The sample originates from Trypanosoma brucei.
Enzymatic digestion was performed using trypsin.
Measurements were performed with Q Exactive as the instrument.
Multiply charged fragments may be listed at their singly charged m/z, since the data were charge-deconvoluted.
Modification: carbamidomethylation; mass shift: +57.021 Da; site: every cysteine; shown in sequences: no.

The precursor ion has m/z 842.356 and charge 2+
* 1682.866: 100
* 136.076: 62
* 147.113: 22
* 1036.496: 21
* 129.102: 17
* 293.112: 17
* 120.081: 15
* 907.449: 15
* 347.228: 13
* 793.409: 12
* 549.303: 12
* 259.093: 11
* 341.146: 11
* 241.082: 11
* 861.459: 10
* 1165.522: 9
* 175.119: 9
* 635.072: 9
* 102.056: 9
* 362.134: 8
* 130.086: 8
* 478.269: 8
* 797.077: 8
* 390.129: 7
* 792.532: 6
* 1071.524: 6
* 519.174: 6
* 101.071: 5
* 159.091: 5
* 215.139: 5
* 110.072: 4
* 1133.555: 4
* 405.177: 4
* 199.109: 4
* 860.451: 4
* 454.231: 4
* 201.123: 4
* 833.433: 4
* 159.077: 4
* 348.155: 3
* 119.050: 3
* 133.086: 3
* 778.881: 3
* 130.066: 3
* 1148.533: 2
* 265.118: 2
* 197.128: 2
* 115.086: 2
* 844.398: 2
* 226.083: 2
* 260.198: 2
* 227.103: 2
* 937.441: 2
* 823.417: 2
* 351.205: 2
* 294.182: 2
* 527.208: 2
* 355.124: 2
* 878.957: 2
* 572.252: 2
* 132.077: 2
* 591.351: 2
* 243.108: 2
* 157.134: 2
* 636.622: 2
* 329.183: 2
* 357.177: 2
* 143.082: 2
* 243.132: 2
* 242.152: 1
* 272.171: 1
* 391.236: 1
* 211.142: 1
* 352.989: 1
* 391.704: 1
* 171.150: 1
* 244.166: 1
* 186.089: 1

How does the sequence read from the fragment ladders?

A precursor at m/z 842.356 with charge 2+ means a neutral mass of 1682.697 Da.

y ladder (C-terminus first), start = water + proton (19.018):
y1 147.113: +128.095 = K
y2 260.198: +113.085 = L/I
y3 347.228: +87.030 = S
y4 478.269: +131.041 = M
y5 591.351: +113.082 = L/I
y7 793.409: +202.058 = possibly A + M, or D + S
y8 907.449: +114.040 = N
y9 1036.496: +129.047 = E
y10 1165.522: +129.026 = E
The gap from the last y ion to the whole peptide (MH+) is 518.18, which corresponds to a gap, left open

Series: b; read from: N-terminus; start: a proton (1.007):
b ion 390.129: +389.122 = a gap, left open
b ion 519.174: +129.045 = E

What the steps support is [389.122]EEEN[202.058]LMSLK; they leave the rest open. L stands for leucine or isoleucine, which have the same mass.

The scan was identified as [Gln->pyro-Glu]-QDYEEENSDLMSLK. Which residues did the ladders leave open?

The gap of 389.122 is [Gln->pyro-Glu]-QDY, calculated 389.122.
The gap of 202.058 is SD, calculated 202.059.
Calculated mass 1682.698 Da; observed 1682.697 Da.

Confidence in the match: almost certain, 99%
Fragment assignments:
ion	m/z
imm. Q	101.071
imm. E	102.056
y1-H2O	129.102
y1-NH3	130.086
imm. Y	136.076
y1	147.113
y2	260.198
y3	347.228
a3	362.134
b3	390.129
y8 2+	454.231
y4	478.269
b4	519.174
y5	591.351
y7	793.409
y8	907.449
y9	1036.496
y10	1165.522